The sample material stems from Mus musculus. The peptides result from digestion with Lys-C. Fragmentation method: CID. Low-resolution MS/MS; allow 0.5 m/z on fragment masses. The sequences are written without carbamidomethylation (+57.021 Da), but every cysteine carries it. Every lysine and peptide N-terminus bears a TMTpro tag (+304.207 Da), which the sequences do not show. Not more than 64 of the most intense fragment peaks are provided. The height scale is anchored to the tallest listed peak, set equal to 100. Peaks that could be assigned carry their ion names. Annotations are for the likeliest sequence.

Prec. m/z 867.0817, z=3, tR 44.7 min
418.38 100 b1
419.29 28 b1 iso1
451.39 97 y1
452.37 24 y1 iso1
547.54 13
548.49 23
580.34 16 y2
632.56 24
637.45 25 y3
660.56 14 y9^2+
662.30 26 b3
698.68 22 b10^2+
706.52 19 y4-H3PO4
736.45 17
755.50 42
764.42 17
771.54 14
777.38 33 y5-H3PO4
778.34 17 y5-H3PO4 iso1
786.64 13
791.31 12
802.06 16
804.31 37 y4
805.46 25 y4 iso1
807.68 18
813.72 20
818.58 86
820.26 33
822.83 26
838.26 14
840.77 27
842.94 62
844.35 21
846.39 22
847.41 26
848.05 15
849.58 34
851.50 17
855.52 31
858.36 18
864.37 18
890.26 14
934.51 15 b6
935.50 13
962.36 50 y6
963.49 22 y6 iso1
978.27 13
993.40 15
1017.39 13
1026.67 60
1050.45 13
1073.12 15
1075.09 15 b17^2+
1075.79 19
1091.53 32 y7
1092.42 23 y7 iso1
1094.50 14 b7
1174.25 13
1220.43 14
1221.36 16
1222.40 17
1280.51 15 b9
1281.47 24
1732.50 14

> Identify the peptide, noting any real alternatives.
LPM(ox)GSQCSVDLESAS(ph)GEK
Estimated probability: 0.98

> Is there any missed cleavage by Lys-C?
Missed cleavages: none.